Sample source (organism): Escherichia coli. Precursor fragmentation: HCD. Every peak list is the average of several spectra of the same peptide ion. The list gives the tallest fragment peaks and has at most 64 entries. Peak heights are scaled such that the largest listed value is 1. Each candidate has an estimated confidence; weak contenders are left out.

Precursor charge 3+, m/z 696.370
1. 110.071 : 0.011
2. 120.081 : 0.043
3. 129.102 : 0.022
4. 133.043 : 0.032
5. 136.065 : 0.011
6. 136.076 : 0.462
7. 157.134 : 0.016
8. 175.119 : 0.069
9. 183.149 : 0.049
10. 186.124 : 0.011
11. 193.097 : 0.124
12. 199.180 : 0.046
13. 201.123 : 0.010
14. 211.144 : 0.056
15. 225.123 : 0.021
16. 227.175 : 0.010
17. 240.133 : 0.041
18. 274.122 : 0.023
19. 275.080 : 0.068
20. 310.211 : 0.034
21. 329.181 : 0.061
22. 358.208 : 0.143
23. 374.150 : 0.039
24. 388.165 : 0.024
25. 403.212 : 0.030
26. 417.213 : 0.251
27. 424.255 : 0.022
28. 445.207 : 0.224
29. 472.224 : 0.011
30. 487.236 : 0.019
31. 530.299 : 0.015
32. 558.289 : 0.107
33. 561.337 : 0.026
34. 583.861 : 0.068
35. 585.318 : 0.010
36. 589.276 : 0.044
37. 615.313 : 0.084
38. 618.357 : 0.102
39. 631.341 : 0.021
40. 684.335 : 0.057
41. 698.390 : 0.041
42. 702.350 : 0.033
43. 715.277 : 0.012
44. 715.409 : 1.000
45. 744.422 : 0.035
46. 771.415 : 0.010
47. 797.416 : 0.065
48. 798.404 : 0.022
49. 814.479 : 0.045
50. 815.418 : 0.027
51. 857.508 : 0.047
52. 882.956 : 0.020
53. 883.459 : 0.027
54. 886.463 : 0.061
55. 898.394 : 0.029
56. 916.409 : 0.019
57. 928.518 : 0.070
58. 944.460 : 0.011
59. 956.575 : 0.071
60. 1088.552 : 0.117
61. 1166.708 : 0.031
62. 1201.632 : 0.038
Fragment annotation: y1 +R = 175.119, y5 = 561.337, y6 +G = 618.357, y7 +P = 715.409, y7++ = 358.208, y8 +V = 814.479, y9 +N = 928.518, y10 +C(+57.02) = 1088.552, y11 +I = 1201.632, b2 +E(-18.01)L = 225.123, b4 +GY = 445.207, b5 +L = 558.289, b6 +G = 615.313, b7 +S = 702.350, b8 +L = 815.418, b9 +A = 886.463, y7-NH3 = 698.390, b7-H2O = 684.335, b8-H2O = 797.416, a4 = 417.213, a5 = 530.299, int. SL = 201.123, int. IC(+57.02) = 274.122, int. C(+57.02)N = 275.080, int. GSLA = 329.181, int. C(+57.02)NV = 374.150, int. IC(+57.02)N = 388.165, int. IC(+57.02)NV = 487.236, Imm-C(cam) = 133.043, Imm-Y = 136.076
Rank 1: E(-18.01)LGYLGSLAIC(+57.02)NVPGSSLVR
Estimated confidence: very strong, 99%
PTMs: cyclisation to pyroglutamate on E1 and carbamidomethylation on C11; Chemical formula: C92H151N25O28S; Calculated mass: 2086.0881 Da; Cleavages seen: 14 of 19; Protein: Glutamine--fructose-6-phosphate aminotransferase [isomerizing] (glmS, P17169); Protein positions: 365-384